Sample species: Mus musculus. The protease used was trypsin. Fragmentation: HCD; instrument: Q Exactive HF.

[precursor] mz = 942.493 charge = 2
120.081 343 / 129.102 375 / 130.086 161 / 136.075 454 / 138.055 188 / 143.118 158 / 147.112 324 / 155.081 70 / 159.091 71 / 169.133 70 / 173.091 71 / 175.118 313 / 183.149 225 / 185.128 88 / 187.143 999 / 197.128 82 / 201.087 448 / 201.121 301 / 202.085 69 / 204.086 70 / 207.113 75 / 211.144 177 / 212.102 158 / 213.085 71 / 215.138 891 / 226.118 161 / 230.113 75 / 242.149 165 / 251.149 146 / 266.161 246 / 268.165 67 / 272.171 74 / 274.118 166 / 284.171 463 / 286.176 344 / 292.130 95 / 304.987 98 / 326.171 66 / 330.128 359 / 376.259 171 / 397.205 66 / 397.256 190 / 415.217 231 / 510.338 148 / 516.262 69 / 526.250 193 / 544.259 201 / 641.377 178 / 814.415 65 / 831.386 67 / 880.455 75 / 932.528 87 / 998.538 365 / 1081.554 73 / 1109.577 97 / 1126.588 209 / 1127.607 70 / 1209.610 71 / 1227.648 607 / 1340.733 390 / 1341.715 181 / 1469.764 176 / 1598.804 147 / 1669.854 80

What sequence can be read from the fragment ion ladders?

The 2+ precursor ion, m/z 942.493, has neutral mass 1882.971 Da.

y series, C-terminal residue first, counted from water plus a proton (19.018):
y1 147.112: +128.094 = K
y2 284.171: +137.059 = H
y3 397.256: +113.085 = L/I
y4 510.338: +113.082 = L/I
y5 641.377: +131.039 = M
y(n) 998.538: +357.161 = a gap of unknown composition
y(n) 1126.588: +128.050 = Q
y(n) 1227.648: +101.060 = T
y(n) 1340.733: +113.085 = L/I
y(n) 1469.764: +129.031 = E
y(n) 1598.804: +129.040 = E
y(n) 1669.854: +71.050 = A
Beyond the last y ion, up to the whole peptide (MH+): 214.12 = possibly L/I + T (order not shown)

We read the b series from the N-terminus, starting from a proton (1.007):
b2 215.138: +214.131 = possibly L/I + T (order not shown)
b3 286.176: +71.038 = A
b4 415.217: +129.041 = E
b5 544.259: +129.042 = E

From these steps alone: <gap 214.131>AEELTQ<gap 357.161>MLLHK. L is written for L/I.

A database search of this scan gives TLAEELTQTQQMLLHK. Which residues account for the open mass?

214.131: TL, 214.132 by calculation
357.161: TQQ, 357.165 by calculation
Calculated mass 1882.982 Da; observed 1882.971 Da.

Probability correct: 99%
What each peak is: 147.112 y1, 284.171 y2, 397.256 y3, 510.338 y4, 641.377 y5, 998.538 y8, 1126.588 y9, 1227.648 y10, 1340.733 y11, 1469.764 y12, 1598.804 y13, 1669.854 y14, 215.138 b2, 286.176 b3, 415.217 b4, 544.259 b5, 129.102 y1-H2O, 130.086 y1-NH3, 266.161 y2-H2O, 1109.577 y9-NH3, 197.128 b2-H2O, 268.165 b3-H2O, 397.205 b4-H2O, 526.250 b5-H2O, 187.143 a2, 516.262 a5, 173.091 internal AE-CO, 185.128 internal LA, 201.087 internal AE, 212.102 internal TQ-H2O, 230.113 internal TQ, 251.149 internal LH, 330.128 internal AEE